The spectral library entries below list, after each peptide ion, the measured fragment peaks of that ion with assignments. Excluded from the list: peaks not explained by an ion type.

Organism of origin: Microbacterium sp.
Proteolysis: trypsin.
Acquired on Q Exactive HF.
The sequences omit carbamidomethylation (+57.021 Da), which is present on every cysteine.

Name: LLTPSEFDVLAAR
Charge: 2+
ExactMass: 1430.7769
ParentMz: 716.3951
mzs: [102.055,120.081,167.081,171.112,175.119,185.092,199.107,199.180,215.140,227.175,317.193,328.222,430.279,529.346,644.376,791.438,920.490,1007.511,1104.568,1205.611]
intensities: [10,10,6,7,26,21,12,75,6,75,6,15,7,18,20,40,21,43,100,24]
ion: ["imm E","imm F","int(PS-18)","int(TP-28)","y1","int(PS)","int(TP)","a2","int(LT)","b2","y3","b3","y4","y5","y6","y7","y8","y9","y10","y11"]
Estimated probability: 99%

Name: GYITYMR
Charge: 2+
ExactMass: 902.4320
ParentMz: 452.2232
mzs: [86.097,136.076,158.092,175.119,187.144,193.097,215.138,221.092,265.118,289.133,306.159,469.223,570.269,683.353]
intensities: [100,40,2,21,5,49,2,13,2,5,3,9,32,17]
ion: ["imm L/I","imm Y","y1-17","y1","int(IT-28)","a2","int(IT)","b2","int(TY)","y2-17","y2","y3","y4","y5"]
Estimated probability: 99%

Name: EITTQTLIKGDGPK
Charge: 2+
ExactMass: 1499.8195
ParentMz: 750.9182
mzs: [129.103,130.087,175.109,185.093,203.103,212.104,215.139,225.124,226.156,230.114,243.134,244.167,301.188,313.152,326.171,331.162,344.183,427.219,432.210,473.235,601.334,656.321,714.412,827.499,928.551,1038.601,1039.583,1056.606,1157.654,1200.659,1258.695]
intensities: [11,4,13,18,6,4,100,11,4,13,29,6,62,5,23,4,6,17,4,29,31,5,30,25,61,4,15,24,28,4,27]
ion: ["y1-18","y1-17","int(TT-28)","int(TT-18)","int(TT)","int(TQ-18)","a2","b2-18","y2-18","int(TQ)","b2","y2","y3","int(TTQ-18)","b3-18","int(TTQ)","b3","b4-18","int(TTQT)","y5","y6","b6-18","y7","y8","y9","y10-18","y10-17","y10","y11","b11","y12"]
Estimated probability: 99%